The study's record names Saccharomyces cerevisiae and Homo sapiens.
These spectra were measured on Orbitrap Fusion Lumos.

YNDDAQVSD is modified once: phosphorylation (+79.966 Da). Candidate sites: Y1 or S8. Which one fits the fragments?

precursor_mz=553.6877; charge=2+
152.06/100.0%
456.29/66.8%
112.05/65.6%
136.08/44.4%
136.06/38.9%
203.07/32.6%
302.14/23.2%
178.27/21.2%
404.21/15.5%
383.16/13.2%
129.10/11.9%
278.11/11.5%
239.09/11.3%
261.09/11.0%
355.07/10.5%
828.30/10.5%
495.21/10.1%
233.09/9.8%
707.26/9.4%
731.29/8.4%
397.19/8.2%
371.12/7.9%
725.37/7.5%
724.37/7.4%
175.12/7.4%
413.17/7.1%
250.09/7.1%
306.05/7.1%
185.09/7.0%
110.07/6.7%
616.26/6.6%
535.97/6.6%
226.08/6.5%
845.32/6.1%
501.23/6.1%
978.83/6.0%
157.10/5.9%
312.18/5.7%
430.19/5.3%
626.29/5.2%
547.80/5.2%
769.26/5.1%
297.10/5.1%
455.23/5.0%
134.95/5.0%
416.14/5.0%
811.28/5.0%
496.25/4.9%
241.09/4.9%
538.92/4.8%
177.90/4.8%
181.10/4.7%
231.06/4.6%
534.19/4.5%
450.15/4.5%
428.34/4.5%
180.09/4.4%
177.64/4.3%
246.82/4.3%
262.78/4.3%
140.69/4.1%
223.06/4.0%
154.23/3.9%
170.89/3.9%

Site = S8; peptide = YNDDAQVS[Phospho]D. A modification at S8 accounts for b(2) at 278.11 and b(6) at 707.26, whereas one at Y1 does not.

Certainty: very high
Peak labels: Imm-Y (136.08), y(2)-H3PO4 (203.07), b(2)-NH3 (261.09), b(2) (278.11), y(3)-H3PO4 (302.14), int. NDDA (416.14), y(4)-H3PO4 (430.19), y(5)-H3PO4 (501.23), y(6)-H3PO4 (616.26), b(6) (707.26), y(7)-H3PO4 (731.29), y(7)-H2O (811.28), y(8)-H3PO4 (845.32)